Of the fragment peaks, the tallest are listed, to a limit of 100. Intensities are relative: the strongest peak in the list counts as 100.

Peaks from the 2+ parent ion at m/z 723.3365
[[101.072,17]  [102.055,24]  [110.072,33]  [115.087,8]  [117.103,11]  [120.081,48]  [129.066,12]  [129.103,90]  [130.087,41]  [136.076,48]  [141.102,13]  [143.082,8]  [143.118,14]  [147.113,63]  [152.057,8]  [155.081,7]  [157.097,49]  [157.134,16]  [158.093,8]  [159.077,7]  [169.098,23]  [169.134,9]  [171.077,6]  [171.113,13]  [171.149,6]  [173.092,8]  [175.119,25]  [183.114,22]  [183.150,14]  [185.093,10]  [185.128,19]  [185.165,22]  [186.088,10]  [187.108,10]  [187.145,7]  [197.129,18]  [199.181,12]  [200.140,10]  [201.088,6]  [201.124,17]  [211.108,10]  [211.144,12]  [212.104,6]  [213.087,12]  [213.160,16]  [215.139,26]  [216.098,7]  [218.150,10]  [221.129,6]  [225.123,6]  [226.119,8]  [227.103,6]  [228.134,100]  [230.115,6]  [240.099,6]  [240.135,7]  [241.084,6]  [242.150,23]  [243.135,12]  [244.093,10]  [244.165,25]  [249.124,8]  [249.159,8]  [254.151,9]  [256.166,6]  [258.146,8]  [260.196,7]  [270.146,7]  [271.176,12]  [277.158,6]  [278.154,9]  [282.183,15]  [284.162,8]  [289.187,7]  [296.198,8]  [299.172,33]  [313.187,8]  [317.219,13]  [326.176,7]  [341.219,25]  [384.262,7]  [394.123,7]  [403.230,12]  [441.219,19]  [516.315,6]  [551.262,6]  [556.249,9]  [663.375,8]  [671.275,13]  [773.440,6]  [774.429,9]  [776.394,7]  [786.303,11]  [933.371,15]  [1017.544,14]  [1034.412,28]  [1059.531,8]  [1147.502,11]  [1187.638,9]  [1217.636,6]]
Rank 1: GVAALTFDDDYMK (0.99)
Elemental formula: C64H96N14O22S | Theoretical neutral mass: 1444.6544 Da | Error: +2.8 ppm | Explained intensity: 42% | Cleavages seen: 11 of 12 | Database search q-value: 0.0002 | From protein: Vacuolar protein sorting-associated protein 13 (vps-13a, Q94010) | Measured neutral mass: 1444.658 Da | Order taken from the database: G1-V2
Annotation: y1+ at 147.11 | y2+ at 278.15 | y3+ at 441.22 | y4+ at 556.25 | y5+ at 671.28 | y6+ at 786.30 | y7+ at 933.37 | y8+ at 1034.41 | y9+ at 1147.50 | b2+ at 157.10 | b3+ at 228.13 | b4+ at 299.17 | y1-NH3+ at 130.09 | a2+ at 129.10 | a3+ at 200.14 | a4+ at 271.18 | VAA internal at 242.15 | AAL internal at 256.17 | DDY internal at 394.12 | imm. F at 120.08 | imm. Y at 136.08
Probably mixed in: FRETIELQIGLK, 2+, precursor 723.92. Ions: y2+ at 260.20 | y3+ at 317.22 | b6+ at 776.39 | b8+ at 1017.54 | b10+ at 1187.64

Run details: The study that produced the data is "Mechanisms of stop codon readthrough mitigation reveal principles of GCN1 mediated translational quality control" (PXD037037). Species listed for the study: Caenorhabditis elegans and Homo sapiens. The proteins had been digested by trypsin. Data were collected with HCD fragmentation on Q Exactive HF.